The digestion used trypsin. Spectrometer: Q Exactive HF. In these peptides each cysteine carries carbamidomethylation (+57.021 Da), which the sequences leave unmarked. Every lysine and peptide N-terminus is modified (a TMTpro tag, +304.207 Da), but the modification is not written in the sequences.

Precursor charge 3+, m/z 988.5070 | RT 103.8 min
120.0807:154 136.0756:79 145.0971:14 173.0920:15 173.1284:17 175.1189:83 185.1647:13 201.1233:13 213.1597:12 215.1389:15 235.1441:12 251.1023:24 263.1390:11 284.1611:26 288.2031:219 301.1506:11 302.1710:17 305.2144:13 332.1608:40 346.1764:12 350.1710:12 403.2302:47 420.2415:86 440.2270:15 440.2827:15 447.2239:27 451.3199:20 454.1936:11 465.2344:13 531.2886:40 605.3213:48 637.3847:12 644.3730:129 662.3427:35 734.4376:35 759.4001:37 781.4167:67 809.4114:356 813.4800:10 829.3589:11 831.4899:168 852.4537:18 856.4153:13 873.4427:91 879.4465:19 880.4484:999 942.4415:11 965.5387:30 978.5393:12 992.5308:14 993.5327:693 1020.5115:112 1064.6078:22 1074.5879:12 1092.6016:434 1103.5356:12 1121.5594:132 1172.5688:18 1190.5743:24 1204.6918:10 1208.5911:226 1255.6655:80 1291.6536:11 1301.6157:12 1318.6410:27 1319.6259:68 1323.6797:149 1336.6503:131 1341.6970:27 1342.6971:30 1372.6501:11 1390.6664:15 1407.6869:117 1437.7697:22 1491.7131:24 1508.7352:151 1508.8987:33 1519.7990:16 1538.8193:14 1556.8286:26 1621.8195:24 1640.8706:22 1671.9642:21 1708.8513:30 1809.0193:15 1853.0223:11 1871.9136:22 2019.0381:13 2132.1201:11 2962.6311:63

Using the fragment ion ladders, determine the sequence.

A neutral mass of 2962.499 Da follows from the precursor at m/z 988.5070 with charge 3+.

y fragments, read from the C-terminus, starting with one water and one proton (19.018):
y1 175.1189: +156.1011 = R
y2 288.2031: +113.0842 = L/I
y3 403.2302: +115.0271 = D
y4 531.2886: +128.0584 = Q
y5 644.3730: +113.0844 = L/I
y6 759.4001: +115.0271 = D
y7 873.4427: +114.0426 = N
y8 1020.5115: +147.0688 = F
y9 1121.5594: +101.0479 = T
y10 1208.5911: +87.0317 = S
y11 1336.6503: +128.0592 = Q
y12 1407.6869: +71.0366 = A
y13 1508.7352: +101.0483 = T
y14 1621.8195: +113.0843 = L/I
y15 1708.8513: +87.0318 = S
y16 1871.9136: +163.0623 = Y
MH+ exceeds the last y ion by 1091.59, corresponding to unidentified residues

b series | from N-terminus | start H+ (1.007):
b1 420.2415: +419.2342 = tentatively D, after taking off the terminal +304.21
b3 605.3213: +185.0798 = tentatively A + N, or G + Q, order unknown
b4 662.3427: +57.0214 = G
b5 809.4114: +147.0687 = F
b6 880.4484: +71.0370 = A
b7 993.5327: +113.0843 = L/I
b8 1092.6016: +99.0689 = V
b9 1255.6655: +163.0639 = Y
b10 1342.6971: +87.0316 = S
b12 1556.8286: +214.1315 = tentatively L/I + T, order unknown

Sequence with mass gaps: {419.2342}{185.0798}GFALVYSLTAQSTFNDLQDLR. L stands for leucine or isoleucine, which have the same mass.

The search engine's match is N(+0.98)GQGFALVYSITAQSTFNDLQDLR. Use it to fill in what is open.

(+304.21)-N(+0.98) accounts for the 419.2342 gap (calc. 419.234).
GQ accounts for the 185.0798 gap (calc. 185.080).
Calculated mass 2962.500 Da; observed 2962.499 Da.

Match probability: 0.99
Peaks accounted for:
120.0807 → immonium F
136.0756 → immonium Y
145.0971 → internal TA-CO
173.0920 → internal TA
173.1284 → internal SI-CO
175.1189 → y1
185.1647 → internal LV-CO
201.1233 → internal SI
213.1597 → internal LV
215.1389 → internal IT
235.1441 → internal VY-CO
251.1023 → internal YS
263.1390 → internal VY
284.1611 → internal SIT-H2O
288.2031 → y2
301.1506 → internal TAQ
302.1710 → internal SIT
305.2144 → intact tag
332.1608 → internal VYS-H2O
350.1710 → internal VYS
403.2302 → y3
420.2415 → b1
465.2344 → internal YSIT
531.2886 → y4
605.3213 → b3
644.3730 → y5
662.3427 → b4
759.4001 → y6
781.4167 → a5
809.4114 → b5
852.4537 → a6
856.4153 → y7-NH3
873.4427 → y7
880.4484 → b6
965.5387 → a7
993.5327 → b7
1020.5115 → y8
1064.6078 → a8
1074.5879 → b8-H2O
1092.6016 → b8
1121.5594 → y9
1190.5743 → y10-H2O
1208.5911 → y10
1255.6655 → b9
1318.6410 → y11-H2O
1319.6259 → y11-NH3
1336.6503 → y11
1342.6971 → b10
1390.6664 → y12-NH3
1407.6869 → y12
1437.7697 → b11-H2O
1491.7131 → y13-NH3
1508.7352 → y13
1538.8193 → b12-H2O
1556.8286 → b12
1621.8195 → y14
1708.8513 → y15
1871.9136 → y16